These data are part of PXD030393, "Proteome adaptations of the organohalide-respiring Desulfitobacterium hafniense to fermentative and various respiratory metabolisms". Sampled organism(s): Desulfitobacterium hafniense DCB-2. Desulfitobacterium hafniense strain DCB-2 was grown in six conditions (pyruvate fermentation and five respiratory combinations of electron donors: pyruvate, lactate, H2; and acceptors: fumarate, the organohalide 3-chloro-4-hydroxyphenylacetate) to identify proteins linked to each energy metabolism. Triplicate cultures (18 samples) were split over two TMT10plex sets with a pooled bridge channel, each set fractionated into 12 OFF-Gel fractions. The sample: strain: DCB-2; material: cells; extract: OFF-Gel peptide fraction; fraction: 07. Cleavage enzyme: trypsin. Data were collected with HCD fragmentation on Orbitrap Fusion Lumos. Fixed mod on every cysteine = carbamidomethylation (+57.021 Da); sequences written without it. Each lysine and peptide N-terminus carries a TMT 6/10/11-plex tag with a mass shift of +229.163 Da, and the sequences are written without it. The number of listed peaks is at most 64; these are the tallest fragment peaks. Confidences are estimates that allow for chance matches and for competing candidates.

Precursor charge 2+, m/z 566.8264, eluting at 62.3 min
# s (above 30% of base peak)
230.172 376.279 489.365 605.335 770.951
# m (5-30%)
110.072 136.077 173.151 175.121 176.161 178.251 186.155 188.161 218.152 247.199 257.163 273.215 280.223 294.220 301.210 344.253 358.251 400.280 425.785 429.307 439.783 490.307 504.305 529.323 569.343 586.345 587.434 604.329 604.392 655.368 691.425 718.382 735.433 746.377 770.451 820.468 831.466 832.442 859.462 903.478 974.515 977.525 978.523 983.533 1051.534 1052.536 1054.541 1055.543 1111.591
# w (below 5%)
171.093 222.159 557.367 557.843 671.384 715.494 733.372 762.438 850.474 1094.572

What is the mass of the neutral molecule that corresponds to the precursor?
1131.638 Da; that is (m/z − 1.00728) times 2.

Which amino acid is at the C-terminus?
R, arginine.

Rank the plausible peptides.
AVEGCIVR, 99%

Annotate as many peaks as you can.
175.121 y1+; 230.172 whole tag; 257.163 y2-NH3+; 273.215 a1+; 301.210 b1+; 400.280 b2+; 529.323 b3+; 586.345 b4+; 604.329 y5+; 718.382 a5+; 733.372 y6+; 746.377 b5+; 831.466 a6+; 832.442 y7+; 859.462 b6+

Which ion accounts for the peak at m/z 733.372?
Ion y6+ is the peak at m/z 733.372: the last 6 residues (EGCIVR), charge 1+.

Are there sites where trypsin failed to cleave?
Zero missed sites.

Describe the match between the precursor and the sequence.
The mass error is +9.6 ppm, as the calculated m/z is 566.8209.